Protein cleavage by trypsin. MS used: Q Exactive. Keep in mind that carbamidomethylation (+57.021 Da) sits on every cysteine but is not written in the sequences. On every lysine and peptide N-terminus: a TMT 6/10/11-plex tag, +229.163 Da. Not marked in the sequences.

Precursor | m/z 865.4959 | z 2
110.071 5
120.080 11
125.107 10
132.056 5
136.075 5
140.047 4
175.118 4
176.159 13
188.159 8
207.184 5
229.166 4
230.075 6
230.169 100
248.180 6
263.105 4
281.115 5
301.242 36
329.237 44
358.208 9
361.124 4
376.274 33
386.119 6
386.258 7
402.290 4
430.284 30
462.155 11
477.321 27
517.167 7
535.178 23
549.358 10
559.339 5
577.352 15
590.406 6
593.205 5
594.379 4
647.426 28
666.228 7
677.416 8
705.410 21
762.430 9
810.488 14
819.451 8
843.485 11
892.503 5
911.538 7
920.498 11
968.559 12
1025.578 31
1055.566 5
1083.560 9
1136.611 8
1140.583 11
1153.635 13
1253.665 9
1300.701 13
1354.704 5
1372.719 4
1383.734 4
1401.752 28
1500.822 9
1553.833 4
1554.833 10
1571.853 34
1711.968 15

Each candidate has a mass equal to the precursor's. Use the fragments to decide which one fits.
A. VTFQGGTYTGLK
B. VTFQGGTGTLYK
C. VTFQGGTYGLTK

C. The b and y ion matches total 18 for A, 16 for B and 22 for C.

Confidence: almost certain, 99%
Assignments: 120.080 (F immonium), 136.075 (Y immonium), 230.169 (whole tag), 301.242 (a1), 329.237 (b1), 376.274 (y1), 402.290 (a2), 430.284 (b2), 477.321 (y2), 549.358 (a3), 559.339 (b3-H2O), 577.352 (b3), 590.406 (y3), 647.426 (y4), 677.416 (a4), 705.410 (b4), 762.430 (b5), 810.488 (y5), 819.451 (b6), 892.503 (a7), 911.538 (y6), 920.498 (b7), 968.559 (y7), 1025.578 (y8), 1055.566 (a8), 1083.560 (b8), 1136.611 (y9-NH3), 1140.583 (b9), 1153.635 (y9), 1253.665 (b10), 1300.701 (y10), 1354.704 (b11), 1383.734 (y11-H2O), 1401.752 (y11)